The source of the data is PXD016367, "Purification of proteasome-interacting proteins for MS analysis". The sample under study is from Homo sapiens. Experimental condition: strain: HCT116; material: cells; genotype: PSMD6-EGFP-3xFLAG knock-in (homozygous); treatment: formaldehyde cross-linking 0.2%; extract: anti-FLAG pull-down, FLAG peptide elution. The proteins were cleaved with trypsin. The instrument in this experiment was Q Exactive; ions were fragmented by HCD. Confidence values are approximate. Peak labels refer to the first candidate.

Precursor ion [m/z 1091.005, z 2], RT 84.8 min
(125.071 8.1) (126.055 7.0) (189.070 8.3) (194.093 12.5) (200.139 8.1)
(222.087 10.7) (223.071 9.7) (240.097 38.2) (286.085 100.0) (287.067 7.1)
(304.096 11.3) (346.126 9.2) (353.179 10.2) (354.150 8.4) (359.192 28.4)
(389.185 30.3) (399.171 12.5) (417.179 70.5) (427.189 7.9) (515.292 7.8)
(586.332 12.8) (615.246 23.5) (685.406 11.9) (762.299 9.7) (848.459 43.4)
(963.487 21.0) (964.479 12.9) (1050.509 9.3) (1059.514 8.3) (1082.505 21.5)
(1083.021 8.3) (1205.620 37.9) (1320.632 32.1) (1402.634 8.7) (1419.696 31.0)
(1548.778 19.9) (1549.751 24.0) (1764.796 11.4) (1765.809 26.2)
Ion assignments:
286.09 → b2-H2O+
417.18 → b3+
848.46 → y7+
240.10 → b2-CH4SO+
1205.62 → y10+
1320.63 → y11+
1419.70 → y12+
389.19 → a3+
359.19 → y3+
615.25 → b5-H2O+
1082.51 → precursor-NH3++
963.49 → y8+
1548.78 → y13+
586.33 → y5+
399.17 → b3-H2O+
685.41 → y6+
1764.80 → y15+
304.10 → b2+
353.18 → b3-CH4SO+
762.30 → b6+
346.13 → int(SEE)
515.29 → y4+
287.07 → b2-NH3+
Leading candidate: [+42.0106]-M[+15.9949]NLSEEVDLEDYVARPDK (0.90)
Calculated monoisotopic mass: 2179.9943 Da
Share of listed intensity explained: 77%
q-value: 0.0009
Protein: 26S proteasome regulatory subunit 6B (PSMC4, P43686)
Observed mass: 2179.995 Da
Order not fixed by the main ion series: M1-N2, S4-E5, L9-E10, P16-K18